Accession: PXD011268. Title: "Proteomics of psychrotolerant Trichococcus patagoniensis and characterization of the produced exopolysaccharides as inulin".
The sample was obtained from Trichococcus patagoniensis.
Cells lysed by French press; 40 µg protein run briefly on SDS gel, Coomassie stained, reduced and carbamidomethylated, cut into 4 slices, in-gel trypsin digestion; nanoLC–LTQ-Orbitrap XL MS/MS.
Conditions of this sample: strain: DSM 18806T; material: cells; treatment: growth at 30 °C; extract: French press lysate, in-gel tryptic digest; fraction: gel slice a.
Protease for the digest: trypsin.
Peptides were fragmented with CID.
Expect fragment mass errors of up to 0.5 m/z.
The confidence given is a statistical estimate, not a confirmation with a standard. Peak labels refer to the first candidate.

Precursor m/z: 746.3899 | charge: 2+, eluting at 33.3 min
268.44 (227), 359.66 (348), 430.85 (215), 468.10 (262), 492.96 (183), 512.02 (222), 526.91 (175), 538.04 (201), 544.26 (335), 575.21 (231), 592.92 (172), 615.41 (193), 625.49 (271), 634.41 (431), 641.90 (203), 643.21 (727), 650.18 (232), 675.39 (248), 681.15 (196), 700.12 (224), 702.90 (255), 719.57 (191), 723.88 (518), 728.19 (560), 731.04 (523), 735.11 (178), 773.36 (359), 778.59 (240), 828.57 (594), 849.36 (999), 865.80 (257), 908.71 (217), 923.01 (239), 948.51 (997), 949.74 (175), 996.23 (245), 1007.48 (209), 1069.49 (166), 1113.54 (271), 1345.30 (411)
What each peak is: b4 at 430.85, b5 at 544.26, a6 at 615.41, b6 at 643.21, b7 at 700.12, y8 at 849.36, y9 at 948.51, b10-18 at 996.23
Ranked matches:
1. TEEAIVGQDAFALK: confident, 99%
Bonds covered: 4 of 13 | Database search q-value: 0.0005 | Taxon: Trichococcus patagoniensis | Order not fixed by the main ion series: T1-A4, Q8-K14